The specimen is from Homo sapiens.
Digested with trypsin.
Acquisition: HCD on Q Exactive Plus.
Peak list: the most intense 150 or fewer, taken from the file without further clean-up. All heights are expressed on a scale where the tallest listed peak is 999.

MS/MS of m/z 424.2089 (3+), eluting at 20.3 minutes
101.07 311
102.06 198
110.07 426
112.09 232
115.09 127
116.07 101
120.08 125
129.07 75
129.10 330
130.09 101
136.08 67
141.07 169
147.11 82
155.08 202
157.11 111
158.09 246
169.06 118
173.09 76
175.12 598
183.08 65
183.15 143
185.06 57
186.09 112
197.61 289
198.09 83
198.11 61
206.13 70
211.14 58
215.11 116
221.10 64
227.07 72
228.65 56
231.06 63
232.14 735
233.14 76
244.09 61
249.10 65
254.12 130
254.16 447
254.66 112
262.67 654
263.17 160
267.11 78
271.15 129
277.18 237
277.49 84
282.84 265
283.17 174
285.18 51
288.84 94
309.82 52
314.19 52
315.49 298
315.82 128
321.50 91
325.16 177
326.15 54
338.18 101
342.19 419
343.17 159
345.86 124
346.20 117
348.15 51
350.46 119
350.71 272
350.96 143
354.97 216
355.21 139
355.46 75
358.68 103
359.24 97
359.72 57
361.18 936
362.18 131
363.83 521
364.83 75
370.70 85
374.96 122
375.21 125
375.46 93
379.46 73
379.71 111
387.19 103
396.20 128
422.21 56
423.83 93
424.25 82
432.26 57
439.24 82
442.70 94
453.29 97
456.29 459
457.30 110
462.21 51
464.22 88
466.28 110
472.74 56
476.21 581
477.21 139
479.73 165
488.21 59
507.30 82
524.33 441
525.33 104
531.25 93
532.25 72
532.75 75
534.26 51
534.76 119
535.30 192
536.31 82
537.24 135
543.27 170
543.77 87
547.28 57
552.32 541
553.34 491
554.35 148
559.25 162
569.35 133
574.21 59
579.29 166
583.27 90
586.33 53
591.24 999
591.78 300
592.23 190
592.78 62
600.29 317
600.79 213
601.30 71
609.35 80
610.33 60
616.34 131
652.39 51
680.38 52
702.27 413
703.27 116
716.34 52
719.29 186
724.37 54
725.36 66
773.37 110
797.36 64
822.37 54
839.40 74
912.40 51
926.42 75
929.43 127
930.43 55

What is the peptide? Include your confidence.
  ANRPLQDDEGR: near certain

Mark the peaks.
175.12 (y1) | 232.14 (y2) | 361.18 (y3) | 476.21 (y4) | 591.24 (y5) | 719.29 (y6) | 929.43 (y8) | 543.27 (y9++) | 600.29 (y10++) | 186.09 (b2) | 342.19 (b3) | 439.24 (b4) | 552.32 (b5) | 680.38 (b6) | 157.11 (y1-H2O) | 215.11 (y2-NH3) | 343.17 (y3-H2O) | 574.21 (y5-NH3) | 702.27 (y6-NH3) | 912.40 (y8-NH3) | 534.26 (y9-H2O++) | 534.76 (y9-NH3++) | 591.78 (y10-NH3++) | 169.06 (b2-NH3) | 325.16 (b3-NH3) | 422.21 (b4-NH3) | 535.30 (b5-NH3) | 158.09 (a2) | 314.19 (a3) | 524.33 (a5) | 652.39 (a6) | 101.07 (immonium Q) | 102.06 (immonium E) | 112.09 (immonium R-NH3) | 233.14 (y2 isotope) | 362.18 (y3 isotope) | 477.21 (y4 isotope) | 525.33 (a5 isotope) | 536.31 (b5-NH3 isotope) | 543.77 (y9++ isotope) | 600.79 (y10++ isotope) | 601.30 (y10++ 2nd isotope) | 703.27 (y6-NH3 isotope) | 930.43 (y8 isotope)

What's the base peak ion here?
m/z: 591.24 | Ion: y5 | Description: the last 5 residues (DDEGR), charge 1+